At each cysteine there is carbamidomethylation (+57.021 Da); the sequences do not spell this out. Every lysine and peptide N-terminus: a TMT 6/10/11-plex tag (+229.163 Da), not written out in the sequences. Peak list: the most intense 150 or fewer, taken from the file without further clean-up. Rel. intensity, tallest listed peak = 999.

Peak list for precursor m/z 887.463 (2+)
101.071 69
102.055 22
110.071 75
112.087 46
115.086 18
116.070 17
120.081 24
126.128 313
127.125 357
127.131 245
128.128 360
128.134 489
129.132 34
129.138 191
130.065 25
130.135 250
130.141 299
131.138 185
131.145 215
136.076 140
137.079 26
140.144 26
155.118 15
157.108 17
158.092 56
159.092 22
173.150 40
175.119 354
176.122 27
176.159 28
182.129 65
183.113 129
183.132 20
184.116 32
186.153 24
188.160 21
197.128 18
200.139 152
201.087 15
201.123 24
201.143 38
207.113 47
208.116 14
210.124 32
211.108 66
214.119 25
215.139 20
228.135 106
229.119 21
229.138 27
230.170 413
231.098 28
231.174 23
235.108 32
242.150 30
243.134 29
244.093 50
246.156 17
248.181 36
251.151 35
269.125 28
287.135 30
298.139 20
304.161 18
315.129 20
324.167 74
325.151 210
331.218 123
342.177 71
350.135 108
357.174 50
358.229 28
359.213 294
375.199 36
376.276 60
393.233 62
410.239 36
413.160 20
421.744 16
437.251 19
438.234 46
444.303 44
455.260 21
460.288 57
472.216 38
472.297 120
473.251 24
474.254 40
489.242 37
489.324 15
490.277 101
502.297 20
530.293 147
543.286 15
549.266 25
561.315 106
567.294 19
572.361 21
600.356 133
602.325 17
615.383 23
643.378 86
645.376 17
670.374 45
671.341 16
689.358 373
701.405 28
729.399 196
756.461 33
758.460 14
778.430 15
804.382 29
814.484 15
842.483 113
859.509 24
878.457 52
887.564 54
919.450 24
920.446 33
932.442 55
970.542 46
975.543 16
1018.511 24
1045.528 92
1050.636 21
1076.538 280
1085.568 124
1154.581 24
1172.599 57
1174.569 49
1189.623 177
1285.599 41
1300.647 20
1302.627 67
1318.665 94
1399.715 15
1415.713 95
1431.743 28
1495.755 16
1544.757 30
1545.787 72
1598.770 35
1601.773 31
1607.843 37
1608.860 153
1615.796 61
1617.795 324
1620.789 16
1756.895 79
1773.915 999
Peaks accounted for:
| m/z | ion |
|---|---|
| 175.119 | y1 |
| 304.161 | y2 |
| 375.199 | y3 |
| 489.242 | y4 |
| 602.325 | y5 |
| 689.358 | y6 |
| 804.382 | y7 |
| 932.442 | y8 |
| 1045.528 | y9 |
| 1174.569 | y10 |
| 1302.627 | y11 |
| 1415.713 | y12 |
| 359.213 | b1 |
| 472.297 | b2 |
| 600.356 | b3 |
| 729.399 | b4 |
| 842.483 | b5 |
| 970.542 | b6 |
| 1085.568 | b7 |
| 1172.599 | b8 |
| 1399.715 | b10 |
| 157.108 | y1-H2O |
| 158.092 | y1-NH3 |
| 287.135 | y2-NH3 |
| 472.216 | y4-NH3 |
| 671.341 | y6-H2O |
| 1285.599 | y11-NH3 |
| 1154.581 | b8-H2O |
| 331.218 | a1 |
| 444.303 | a2 |
| 572.361 | a3 |
| 701.405 | a4 |
| 814.484 | a5 |
| 878.457 | p-H2O²⁺ |
| 1773.915 | p |
| 315.129 | int(NAE) |
| 101.071 | immonium Q |
| 102.055 | immonium E |
| 112.087 | immonium R-NH3 |
| 230.170 | tag ion |
| 126.128 | reporter ion |
| 127.125 | reporter ion |
| 127.131 | reporter ion |
| 128.128 | reporter ion |
| 128.134 | reporter ion |
| 129.132 | reporter ion |
| 129.138 | reporter ion |
| 130.135 | reporter ion |
| 130.141 | reporter ion |
| 131.138 | reporter ion |
| 131.145 | reporter ion |
| 176.122 | y1+i |
| 231.174 | tag ion+i |
Best hit: ELQELQDSLNAER
Estimated confidence: 99%
Modified residues: only the fixed ones
Cleavages seen: 12 of 12
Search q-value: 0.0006
Source protein: Nucleoprotein TPR (TPR, P12270)
Species: Homo sapiens
Measured neutral mass: 1772.911 Da
Residues whose order the peaks leave open: none

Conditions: The sample was taken from Homo sapiens. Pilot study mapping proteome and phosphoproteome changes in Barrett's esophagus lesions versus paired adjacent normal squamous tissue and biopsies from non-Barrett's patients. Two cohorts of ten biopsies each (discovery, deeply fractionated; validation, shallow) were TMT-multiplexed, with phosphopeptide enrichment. Experimental condition: material: esophageal biopsy; multiplexed: Barrett's esophagus, paired adjacent normal and non-Barrett's control biopsies. Cleaved with trypsin. Acquired on Q Exactive HF-X. Fragment m/z values are singly charged equivalents where a charge could be assigned, and as recorded otherwise.